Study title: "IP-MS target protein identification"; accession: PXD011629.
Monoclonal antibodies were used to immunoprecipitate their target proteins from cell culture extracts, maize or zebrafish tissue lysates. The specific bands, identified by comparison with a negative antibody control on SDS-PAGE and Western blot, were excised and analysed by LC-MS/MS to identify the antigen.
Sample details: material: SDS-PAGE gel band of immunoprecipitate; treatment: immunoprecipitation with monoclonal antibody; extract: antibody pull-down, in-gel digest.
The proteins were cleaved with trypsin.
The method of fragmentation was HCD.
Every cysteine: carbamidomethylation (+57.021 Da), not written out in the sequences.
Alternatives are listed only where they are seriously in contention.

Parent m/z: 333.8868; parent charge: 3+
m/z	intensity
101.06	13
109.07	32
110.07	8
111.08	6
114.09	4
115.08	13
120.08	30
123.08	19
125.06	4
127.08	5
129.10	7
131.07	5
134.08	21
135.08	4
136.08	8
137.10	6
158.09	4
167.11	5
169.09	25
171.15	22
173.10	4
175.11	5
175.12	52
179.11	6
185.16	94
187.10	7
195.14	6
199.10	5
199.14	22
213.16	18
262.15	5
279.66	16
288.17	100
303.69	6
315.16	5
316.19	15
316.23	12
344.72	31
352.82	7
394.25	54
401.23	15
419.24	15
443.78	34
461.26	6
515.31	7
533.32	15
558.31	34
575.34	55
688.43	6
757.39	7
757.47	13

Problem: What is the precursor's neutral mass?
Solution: By the relation M = (m/z − 1.00728) × 3, M is 998.639 Da.

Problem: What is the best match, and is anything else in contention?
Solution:
1. LVVLPFRR [0.99]

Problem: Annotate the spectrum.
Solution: 120.08 imm F, 158.09 y1-NH3, 171.15 internal-VV-CO, 175.12 y1, 185.16 a2, 199.14 internal-VV, 213.16 b2, 279.66 y4-NH3++, 288.17 y4++, 344.72 y5++, 394.25 y6++, 401.23 internal-PFR, 443.78 y7++, 461.26 y3-NH3, 558.31 y4-NH3, 575.34 y4, 688.43 y5

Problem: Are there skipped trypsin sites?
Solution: 1: after R7.

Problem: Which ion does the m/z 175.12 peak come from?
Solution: The ion observed at m/z 175.12 is y1. It represents the last residue (R), charge 1+.

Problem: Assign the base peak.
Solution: Peak m/z 288.17 -> y4++: the last 4 residues (PFRR), charge 2+.

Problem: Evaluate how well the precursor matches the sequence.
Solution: Calc. m/z 333.8869, error -0.3 ppm.